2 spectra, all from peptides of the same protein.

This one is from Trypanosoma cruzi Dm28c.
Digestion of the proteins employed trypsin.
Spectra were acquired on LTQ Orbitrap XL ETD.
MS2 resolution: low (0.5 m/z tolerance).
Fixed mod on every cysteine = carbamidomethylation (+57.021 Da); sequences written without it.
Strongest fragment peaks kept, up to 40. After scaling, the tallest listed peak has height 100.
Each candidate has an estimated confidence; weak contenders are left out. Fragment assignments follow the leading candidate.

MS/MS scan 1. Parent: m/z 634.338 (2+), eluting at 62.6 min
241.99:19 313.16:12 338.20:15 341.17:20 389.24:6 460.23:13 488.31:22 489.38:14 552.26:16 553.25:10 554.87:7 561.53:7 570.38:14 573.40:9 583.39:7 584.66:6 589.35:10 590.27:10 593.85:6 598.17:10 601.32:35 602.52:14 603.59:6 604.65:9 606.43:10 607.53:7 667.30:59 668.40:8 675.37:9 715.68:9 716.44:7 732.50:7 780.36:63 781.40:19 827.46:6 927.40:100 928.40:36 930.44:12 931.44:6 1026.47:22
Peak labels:
b3: 241.99
a4: 313.16
y2: 338.20
b4: 341.17
a5: 460.23
b5: 488.31
y4: 552.26
y9++: 570.38
b6-H2O: 583.39
b6: 601.32
y5: 667.30
y5 isotope: 668.40
y6: 780.36
y6 isotope: 781.40
y7: 927.40
y7 isotope: 928.40
b9: 930.44
b9 isotope: 931.44
y8: 1026.47
Best match: GALVFLDDVYR
P(correct): 0.99

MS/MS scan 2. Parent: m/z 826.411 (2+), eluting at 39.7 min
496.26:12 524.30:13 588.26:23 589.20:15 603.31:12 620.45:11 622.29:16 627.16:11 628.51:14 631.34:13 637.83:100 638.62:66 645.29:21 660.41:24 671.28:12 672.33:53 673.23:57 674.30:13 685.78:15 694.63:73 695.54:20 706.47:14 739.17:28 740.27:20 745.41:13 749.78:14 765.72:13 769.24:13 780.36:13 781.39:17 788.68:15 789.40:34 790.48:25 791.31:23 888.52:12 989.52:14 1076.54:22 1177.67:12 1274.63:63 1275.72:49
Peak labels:
y7: 603.31
y14++: 637.83
b6-H2O: 645.29
y8: 660.41
y15++: 694.63
y9: 789.40
y10: 888.52
y11: 989.52
y12: 1076.54
y13 or b12: 1177.67
y14: 1274.63
y14 isotope: 1275.72
Best match: YTLPTSTVEGGAGAEAK
P(correct): 0.99

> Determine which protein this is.
threonine--tRNA ligase (TCDM_08438, V5ASA0).

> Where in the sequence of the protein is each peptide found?
GALVFLDDVYR (459-469), YTLPTSTVEGGAGAEAK (616-632).

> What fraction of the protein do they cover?
28 of 816 residues; coverage 3%.